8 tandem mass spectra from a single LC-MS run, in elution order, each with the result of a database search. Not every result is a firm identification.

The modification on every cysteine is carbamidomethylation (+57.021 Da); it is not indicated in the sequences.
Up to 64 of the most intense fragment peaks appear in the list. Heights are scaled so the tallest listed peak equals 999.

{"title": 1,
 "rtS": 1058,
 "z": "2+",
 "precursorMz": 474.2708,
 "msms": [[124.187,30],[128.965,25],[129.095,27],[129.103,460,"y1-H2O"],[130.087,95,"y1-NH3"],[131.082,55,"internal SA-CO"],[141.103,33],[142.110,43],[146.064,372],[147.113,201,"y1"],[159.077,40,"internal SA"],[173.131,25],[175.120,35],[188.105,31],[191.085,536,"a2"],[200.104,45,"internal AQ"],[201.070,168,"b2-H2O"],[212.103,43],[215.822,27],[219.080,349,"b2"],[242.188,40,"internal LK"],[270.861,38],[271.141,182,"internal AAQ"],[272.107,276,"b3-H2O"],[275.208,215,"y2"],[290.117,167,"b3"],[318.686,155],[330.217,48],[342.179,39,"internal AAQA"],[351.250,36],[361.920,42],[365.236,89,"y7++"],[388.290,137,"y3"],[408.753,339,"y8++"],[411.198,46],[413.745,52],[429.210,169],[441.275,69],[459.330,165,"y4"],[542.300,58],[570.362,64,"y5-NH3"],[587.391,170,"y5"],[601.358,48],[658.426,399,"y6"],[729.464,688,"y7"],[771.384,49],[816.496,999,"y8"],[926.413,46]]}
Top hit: MSAAQALKK, probability 0.99
PTMs: none
Theoretical neutral mass: 946.5270 Da
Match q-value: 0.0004

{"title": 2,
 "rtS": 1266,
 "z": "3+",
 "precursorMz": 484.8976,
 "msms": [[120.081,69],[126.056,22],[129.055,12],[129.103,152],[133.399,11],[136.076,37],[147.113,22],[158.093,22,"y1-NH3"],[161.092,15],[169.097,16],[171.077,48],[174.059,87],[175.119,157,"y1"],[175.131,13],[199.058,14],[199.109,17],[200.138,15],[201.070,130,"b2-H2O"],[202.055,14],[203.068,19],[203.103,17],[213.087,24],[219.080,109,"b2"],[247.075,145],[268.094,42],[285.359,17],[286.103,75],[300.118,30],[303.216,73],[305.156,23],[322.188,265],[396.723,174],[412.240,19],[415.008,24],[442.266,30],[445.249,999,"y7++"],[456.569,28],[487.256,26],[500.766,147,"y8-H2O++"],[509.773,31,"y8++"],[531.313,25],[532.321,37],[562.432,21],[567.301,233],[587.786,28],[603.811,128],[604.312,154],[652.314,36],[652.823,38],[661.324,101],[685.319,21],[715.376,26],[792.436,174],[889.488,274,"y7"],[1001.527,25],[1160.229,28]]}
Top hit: M(+15.99)ASEELACKLER, probability 0.65

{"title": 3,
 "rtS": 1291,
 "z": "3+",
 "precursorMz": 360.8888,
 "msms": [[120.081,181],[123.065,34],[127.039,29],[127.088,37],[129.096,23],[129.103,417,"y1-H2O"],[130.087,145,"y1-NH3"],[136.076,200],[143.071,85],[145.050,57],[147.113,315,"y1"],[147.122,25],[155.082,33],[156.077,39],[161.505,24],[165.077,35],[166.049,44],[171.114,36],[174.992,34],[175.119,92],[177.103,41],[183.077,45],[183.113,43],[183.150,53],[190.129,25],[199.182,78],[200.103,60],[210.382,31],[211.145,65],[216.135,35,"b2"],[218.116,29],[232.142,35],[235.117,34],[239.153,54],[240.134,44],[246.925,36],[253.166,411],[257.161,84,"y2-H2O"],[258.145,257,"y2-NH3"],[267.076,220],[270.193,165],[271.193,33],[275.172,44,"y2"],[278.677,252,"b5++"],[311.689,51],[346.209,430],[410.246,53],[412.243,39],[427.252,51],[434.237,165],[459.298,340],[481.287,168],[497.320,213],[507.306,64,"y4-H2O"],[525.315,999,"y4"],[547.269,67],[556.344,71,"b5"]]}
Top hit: KSNLIIHQK, probability 0.90
PTMs: none
Theoretical neutral mass: 1079.6451 Da
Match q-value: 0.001

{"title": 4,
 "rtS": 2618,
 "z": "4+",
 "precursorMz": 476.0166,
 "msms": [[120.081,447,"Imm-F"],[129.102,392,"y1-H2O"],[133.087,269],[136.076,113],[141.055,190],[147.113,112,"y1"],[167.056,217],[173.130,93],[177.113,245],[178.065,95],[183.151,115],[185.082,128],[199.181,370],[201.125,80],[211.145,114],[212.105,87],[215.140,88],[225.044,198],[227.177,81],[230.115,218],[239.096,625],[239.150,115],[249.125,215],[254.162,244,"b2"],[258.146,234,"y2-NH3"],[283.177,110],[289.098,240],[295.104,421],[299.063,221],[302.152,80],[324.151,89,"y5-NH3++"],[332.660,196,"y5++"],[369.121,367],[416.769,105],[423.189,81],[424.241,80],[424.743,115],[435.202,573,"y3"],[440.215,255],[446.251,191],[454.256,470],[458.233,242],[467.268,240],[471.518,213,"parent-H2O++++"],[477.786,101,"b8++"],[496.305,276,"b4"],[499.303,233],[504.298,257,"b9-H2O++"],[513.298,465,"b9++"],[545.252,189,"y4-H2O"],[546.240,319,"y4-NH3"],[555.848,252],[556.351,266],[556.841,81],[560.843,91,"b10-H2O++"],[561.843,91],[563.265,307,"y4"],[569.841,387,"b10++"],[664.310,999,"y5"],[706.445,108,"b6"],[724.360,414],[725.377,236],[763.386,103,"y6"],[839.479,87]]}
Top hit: RPNKPLFTALVTQCQK, probability 0.99
PTMs: only the fixed ones
Theoretical neutral mass: 1900.0353 Da
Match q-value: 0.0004

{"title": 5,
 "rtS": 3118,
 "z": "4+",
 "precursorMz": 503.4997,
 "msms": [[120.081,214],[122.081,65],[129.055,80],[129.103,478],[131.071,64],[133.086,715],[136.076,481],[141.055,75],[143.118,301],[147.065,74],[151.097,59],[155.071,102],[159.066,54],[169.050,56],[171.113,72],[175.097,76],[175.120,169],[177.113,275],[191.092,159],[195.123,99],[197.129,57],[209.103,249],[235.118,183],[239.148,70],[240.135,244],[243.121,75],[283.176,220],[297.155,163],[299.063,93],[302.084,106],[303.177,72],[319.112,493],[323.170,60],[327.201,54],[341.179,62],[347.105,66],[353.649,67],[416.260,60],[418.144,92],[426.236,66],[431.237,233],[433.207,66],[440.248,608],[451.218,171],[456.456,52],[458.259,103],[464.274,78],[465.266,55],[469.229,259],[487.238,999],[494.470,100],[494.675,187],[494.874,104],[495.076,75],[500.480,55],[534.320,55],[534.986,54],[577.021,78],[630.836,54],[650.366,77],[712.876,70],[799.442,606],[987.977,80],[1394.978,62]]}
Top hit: none found

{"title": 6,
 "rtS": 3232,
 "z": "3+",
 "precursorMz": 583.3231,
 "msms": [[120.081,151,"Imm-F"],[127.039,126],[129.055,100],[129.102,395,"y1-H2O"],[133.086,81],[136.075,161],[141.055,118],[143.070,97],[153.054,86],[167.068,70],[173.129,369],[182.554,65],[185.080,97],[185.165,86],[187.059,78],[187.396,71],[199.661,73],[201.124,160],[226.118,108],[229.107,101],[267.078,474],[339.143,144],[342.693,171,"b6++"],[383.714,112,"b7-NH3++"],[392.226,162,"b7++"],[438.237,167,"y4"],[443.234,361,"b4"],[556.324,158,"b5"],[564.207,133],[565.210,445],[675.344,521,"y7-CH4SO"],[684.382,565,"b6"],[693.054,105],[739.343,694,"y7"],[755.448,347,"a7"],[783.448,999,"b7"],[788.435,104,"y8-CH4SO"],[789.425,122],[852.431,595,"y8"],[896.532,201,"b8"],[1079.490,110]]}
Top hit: TRGQIQVILGPM(+15.99)FSGK, probability 0.90
PTMs: oxidation on M12
Theoretical neutral mass: 1746.9451 Da
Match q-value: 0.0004

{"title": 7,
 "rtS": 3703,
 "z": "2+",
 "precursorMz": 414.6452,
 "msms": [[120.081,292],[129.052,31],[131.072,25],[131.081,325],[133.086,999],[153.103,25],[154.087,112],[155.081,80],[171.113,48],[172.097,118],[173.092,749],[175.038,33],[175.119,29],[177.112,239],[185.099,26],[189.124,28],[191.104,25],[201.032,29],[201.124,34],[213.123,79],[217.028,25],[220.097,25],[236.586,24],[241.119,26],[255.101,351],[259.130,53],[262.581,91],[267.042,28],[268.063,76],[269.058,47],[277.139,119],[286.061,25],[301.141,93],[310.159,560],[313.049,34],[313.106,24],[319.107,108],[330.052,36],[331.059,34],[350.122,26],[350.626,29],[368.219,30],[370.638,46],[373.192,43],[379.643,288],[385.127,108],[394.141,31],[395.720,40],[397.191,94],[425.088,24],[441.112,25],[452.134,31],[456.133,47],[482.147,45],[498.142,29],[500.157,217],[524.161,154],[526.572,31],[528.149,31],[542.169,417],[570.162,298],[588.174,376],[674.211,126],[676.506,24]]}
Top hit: not identified

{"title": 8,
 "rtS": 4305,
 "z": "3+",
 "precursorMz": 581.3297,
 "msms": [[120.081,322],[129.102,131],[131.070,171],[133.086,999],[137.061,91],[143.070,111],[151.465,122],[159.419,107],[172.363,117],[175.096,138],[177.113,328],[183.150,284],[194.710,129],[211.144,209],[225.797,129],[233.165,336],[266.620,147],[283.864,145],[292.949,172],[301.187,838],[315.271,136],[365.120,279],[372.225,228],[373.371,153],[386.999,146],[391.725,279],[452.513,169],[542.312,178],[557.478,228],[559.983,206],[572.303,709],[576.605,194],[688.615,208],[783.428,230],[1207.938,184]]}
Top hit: no confident match

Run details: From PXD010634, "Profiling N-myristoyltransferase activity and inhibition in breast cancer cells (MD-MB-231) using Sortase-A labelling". The sample was obtained from Homo sapiens. The sample: strain: MDA-MB-231; material: cell lysate; treatment: IMP-1088 (NMT inhibitor); dose: 100 nM; time: 24 h; medium: low-glucose DMEM with 10% FBS; extract: no SrtA control, biotin peptide enrichment. Digested with trypsin. Fragmentation was carried out by HCD, with Q Exactive as the instrument.